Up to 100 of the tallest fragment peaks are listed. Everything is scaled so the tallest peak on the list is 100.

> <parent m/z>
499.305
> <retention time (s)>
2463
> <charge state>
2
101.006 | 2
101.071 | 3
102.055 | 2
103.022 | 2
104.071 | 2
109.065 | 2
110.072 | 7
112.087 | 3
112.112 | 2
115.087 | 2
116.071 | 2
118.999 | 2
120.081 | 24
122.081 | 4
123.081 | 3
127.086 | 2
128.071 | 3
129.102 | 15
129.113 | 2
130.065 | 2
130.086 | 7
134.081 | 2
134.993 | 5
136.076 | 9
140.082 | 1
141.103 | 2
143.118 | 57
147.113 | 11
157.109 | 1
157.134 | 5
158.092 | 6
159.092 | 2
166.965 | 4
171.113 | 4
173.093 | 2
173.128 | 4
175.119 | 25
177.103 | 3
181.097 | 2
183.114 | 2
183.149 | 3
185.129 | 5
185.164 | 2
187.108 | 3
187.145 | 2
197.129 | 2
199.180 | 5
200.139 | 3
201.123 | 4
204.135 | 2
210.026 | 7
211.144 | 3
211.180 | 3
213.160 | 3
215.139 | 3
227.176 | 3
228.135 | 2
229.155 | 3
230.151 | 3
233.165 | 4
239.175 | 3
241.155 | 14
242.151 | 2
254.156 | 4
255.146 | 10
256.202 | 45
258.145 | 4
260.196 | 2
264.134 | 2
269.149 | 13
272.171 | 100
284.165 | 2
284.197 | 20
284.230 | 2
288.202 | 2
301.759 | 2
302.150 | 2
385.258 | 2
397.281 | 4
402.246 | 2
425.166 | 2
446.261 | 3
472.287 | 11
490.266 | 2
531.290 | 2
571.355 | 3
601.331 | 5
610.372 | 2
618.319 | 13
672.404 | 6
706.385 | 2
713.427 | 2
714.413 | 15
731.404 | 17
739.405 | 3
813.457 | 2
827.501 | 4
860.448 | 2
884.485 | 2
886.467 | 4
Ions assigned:
112.087 → imm. R-NH3
129.113 → imm. R
143.118 → a1
157.109 → y1-H2O
158.092 → y1-NH3
171.113 → b1
175.119 → y1
187.145 → internal LT-CO
197.129 → internal LT-H2O
199.180 → internal LI-CO
215.139 → internal LT
227.176 → internal LI
255.146 → y2-NH3
256.202 → a2
272.171 → y2
284.197 → b2
397.281 → b3
601.331 → y5
714.413 → y6
827.501 → y7
Interpretation: [+57.0215]-LLILTDPR
Estimated confidence: about even, 45%
Next best: [+57.0215]-LLLLTDPR, about even, 45%
The sequence fits with Ile and with Leu.

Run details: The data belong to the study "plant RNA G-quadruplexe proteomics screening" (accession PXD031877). Material from Arabidopsis thaliana was analysed. Conditions of this sample: material: 7-day-old seedling lysate. The protein sample was treated with trypsin for digestion. Spectra were acquired on Q Exactive HF-X.